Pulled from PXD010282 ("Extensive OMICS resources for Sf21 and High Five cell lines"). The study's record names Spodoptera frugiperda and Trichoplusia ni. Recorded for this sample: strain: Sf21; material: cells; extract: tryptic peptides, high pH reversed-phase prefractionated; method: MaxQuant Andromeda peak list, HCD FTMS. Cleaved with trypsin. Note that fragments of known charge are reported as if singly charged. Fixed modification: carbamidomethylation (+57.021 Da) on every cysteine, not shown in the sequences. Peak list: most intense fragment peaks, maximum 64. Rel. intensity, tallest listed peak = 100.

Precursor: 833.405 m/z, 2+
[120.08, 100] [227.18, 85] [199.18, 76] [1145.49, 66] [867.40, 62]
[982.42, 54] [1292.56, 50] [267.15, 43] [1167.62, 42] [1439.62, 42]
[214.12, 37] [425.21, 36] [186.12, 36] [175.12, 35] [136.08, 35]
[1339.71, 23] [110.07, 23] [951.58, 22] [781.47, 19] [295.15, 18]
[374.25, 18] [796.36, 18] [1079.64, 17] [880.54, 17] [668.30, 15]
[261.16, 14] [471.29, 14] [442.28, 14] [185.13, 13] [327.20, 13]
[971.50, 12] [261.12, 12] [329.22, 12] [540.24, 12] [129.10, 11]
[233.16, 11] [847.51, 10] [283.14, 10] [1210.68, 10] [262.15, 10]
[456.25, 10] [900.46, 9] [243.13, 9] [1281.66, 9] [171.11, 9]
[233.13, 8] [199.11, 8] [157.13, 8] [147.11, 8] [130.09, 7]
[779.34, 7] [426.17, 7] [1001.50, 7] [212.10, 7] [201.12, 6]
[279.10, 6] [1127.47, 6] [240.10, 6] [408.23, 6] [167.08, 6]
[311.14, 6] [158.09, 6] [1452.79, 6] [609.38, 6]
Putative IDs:
  ILFFYDAQQDYSR (0.90)
Molecular formula: C78H108N18O23
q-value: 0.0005
Order taken from the database: none
Fragment matches: 120.08 is immonium F, 136.08 is immonium Y, 158.09 is y1-NH3, 175.12 is y1, 199.18 is a2, 227.18 is b2, 233.16 is int. LF-CO, 261.16 is int. LF, 262.15 is y2, 267.15 is int. FF-CO, 279.10 is int. YD, 283.14 is int. FY-CO, 295.15 is int. FF, 311.14 is int. FY, 374.25 is b3, 425.21 is y3, 426.17 is int. FYD, 540.24 is y4, 668.30 is y5, 779.34 is y6-NH3, 796.36 is y6, 867.40 is y7, 982.42 is y8, 1127.47 is y9-H2O, 1145.49 is y9, 1292.56 is y10, 1439.62 is y11